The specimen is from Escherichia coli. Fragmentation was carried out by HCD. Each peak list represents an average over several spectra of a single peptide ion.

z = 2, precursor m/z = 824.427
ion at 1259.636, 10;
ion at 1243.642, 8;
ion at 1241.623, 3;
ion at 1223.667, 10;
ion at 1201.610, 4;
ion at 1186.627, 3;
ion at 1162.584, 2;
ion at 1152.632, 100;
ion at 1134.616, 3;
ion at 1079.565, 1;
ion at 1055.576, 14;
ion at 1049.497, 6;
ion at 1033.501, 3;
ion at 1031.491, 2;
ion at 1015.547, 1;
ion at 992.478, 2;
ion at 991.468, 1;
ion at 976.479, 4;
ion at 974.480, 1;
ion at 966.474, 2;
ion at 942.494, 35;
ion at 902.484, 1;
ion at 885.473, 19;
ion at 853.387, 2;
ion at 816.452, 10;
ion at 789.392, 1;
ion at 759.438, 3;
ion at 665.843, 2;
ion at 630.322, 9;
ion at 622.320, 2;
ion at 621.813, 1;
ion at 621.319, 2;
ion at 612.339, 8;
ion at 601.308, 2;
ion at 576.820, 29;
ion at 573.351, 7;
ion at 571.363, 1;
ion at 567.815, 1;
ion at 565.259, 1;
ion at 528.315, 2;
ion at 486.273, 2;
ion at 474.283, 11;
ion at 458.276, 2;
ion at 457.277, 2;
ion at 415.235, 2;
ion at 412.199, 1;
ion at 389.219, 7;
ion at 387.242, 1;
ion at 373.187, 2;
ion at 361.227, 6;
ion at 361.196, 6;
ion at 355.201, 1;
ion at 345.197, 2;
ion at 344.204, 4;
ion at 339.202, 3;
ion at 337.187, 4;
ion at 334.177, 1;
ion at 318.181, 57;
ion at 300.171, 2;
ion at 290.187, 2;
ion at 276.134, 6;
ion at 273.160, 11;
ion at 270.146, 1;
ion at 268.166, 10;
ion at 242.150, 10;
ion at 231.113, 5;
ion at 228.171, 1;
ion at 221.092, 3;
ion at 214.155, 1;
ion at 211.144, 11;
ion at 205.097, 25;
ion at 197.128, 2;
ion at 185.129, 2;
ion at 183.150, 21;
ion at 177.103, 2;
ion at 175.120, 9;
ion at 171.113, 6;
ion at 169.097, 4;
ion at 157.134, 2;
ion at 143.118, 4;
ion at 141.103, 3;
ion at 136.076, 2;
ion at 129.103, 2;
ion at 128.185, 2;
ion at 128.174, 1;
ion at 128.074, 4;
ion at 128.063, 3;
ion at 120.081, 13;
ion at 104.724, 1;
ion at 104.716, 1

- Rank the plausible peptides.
  FGLAPLG[Oxidation]C[Carbamidomethyl]GWVIWR
Estimated probability: 99%

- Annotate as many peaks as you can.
  318.181 (b(3)); 205.097 (b(2)); 120.081 (immonium F); 474.283 (y(3)); 1259.636 (y(10)); 816.452 (y(6)); 242.150 (int(GLA)); 175.120 (y(1)); 630.322 (y(10)^2); 573.351 (y(4)); 389.219 (b(4)); 361.227 (a(4)); 361.196 (y(2)); 1049.497 (y(8)); 976.479 (y(7)); 339.202 (int(GLAP)); 759.438 (y(5)); 622.320 (y(10)-17^2+i); 177.103 (a(2)); 458.276 (a(5)); 1162.584 (y(9)); 290.187 (a(3)); 486.273 (b(5)); 665.843 (y(11)^2); 300.171 (b(3)-18); 621.813 (y(10)-17^2); 355.201 (int(APLG[Oxidation]))